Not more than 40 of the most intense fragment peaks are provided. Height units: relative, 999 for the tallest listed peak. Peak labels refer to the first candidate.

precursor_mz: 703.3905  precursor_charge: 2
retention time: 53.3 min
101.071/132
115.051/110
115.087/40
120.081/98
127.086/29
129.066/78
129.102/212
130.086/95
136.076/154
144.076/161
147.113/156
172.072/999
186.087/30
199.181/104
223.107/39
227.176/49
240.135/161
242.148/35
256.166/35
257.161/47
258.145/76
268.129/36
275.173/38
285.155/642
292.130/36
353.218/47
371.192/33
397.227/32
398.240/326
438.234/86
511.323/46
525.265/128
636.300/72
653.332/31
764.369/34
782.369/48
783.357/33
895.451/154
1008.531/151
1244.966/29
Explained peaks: y1 (147.113), y2 (275.173), y3 (438.234), y4 (525.265), y6 (782.369), y7 (895.451), y8 (1008.531), b1 (172.072), b2 (285.155), b3 (398.240), b4 (511.323), y1-H2O (129.102), y1-NH3 (130.086), y2-NH3 (258.145), y5-NH3 (636.300), b2-NH3 (268.129), a1 (144.076), a2 (257.161), II-CO internal (199.181), II internal (227.176), YQ internal (292.130), LEQ internal (371.192), immonium Q (101.071), immonium Y (136.076)
Suggested sequence: (+43.01)-QIILLEQSYQK
Conf.: very strong, 99%
Mods: carbamylation on the N-terminus; Calculated monoisotopic mass: 1404.7613 Da; Bond coverage: 9 of 10; From protein: Intermembrane lipid transfer protein VPS13C (VPS13C, Q709C8); Location: 3134-3144; Taxon: Homo sapiens

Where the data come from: Derived from Homo sapiens. Conditions of this sample: material: lung tissue; clinical group: lung squamous cell carcinoma tumor; method: label-free LC-MS/MS, Q Exactive, basic reversed-phase fractionation; fraction: bRPLC fraction 07. Enzyme: trypsin. Acquired with HCD fragmentation.